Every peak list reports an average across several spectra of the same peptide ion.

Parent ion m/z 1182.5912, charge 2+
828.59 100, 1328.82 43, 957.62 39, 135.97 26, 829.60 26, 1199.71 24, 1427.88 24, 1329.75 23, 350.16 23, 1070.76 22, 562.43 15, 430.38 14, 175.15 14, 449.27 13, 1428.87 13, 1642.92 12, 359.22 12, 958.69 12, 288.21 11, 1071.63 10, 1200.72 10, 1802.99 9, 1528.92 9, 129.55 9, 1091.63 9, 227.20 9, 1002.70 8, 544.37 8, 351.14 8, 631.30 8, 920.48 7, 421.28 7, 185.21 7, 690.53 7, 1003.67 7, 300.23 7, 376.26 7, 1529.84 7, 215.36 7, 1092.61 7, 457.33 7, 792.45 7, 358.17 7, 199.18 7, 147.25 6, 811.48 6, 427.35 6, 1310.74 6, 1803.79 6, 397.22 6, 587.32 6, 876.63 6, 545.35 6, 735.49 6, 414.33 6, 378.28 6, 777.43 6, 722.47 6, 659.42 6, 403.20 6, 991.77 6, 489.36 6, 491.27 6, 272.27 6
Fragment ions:
175.15 y1
288.21 y2
350.16 b3
351.14 b3 13C
359.22 y3
421.28 a4
430.38 y4
449.27 b4
544.37 b5-H2O
562.43 b5
722.47 b6
811.48 y8-NH3
828.59 y8
829.60 y8 13C
920.48 b8-NH3
957.62 y9
1070.76 y10
1071.63 y10 13C
1199.71 y11
1200.72 y11 13C
1310.74 y12-H2O
1328.82 y12
1329.75 y12 13C
1427.88 y13
1428.87 y13 13C
1528.92 y14
1529.84 y14 13C
1642.92 y15
1802.99 y16
Top hit: ADYVLC(cam)NTVEELEPSTIAALR - 0.99
Molecular formula: C102H166N26O36S | Explained intensity: 67% | Bonds covered: 15 of 20

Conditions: The sample analysed here came from Zea mays. Fragment ions were generated by HCD. Low-resolution MS/MS; allow 0.5 m/z on fragment masses.